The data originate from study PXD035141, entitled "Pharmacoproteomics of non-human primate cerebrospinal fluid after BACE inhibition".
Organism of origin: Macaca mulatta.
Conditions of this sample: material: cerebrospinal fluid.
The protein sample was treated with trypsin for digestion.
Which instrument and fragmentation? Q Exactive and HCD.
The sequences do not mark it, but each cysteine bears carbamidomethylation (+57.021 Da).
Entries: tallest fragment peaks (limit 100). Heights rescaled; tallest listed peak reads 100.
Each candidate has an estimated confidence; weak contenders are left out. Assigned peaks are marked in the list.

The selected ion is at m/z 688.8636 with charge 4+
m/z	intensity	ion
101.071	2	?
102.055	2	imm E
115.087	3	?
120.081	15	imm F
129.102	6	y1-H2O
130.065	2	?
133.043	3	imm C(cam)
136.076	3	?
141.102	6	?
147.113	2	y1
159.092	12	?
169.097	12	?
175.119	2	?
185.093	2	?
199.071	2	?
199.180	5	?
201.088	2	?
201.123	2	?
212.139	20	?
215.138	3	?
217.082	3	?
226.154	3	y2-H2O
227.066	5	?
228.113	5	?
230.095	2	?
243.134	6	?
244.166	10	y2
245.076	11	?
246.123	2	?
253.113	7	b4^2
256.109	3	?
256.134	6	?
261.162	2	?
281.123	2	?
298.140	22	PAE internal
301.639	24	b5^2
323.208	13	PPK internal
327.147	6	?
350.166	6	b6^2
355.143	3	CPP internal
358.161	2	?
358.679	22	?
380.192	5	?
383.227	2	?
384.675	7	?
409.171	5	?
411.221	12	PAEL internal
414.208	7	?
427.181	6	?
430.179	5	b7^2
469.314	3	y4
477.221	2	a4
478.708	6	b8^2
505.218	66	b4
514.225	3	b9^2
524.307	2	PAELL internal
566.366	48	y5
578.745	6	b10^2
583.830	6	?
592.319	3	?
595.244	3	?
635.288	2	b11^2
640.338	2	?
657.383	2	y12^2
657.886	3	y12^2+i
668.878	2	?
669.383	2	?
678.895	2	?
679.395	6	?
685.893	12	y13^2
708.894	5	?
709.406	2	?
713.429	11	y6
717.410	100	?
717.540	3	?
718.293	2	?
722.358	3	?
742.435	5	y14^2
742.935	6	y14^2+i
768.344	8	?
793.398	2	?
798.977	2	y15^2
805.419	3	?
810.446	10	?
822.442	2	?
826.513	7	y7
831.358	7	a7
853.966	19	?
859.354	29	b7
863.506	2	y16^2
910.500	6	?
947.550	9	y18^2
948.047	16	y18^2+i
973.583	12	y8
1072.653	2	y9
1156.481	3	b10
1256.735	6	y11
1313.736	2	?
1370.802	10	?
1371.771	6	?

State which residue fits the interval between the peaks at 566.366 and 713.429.
That is a gap of 147.063, so it matches phenylalanine (F) (residue mass 147.068).

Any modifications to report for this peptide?
No modifications to list.

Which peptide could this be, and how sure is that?
RSTCPPCPAELLGGPSVFLFPPKPK
Est. probability: 99%

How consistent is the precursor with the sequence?
Against the calculated m/z of 688.8633, the error is +0.5 ppm.

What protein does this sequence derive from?
Ig-like domain-containing protein (F7HL06), residues 141 to 165 (shared; other genes: 4).

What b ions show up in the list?
b4, b5, b6, b7, b8, b9, b10 and b11.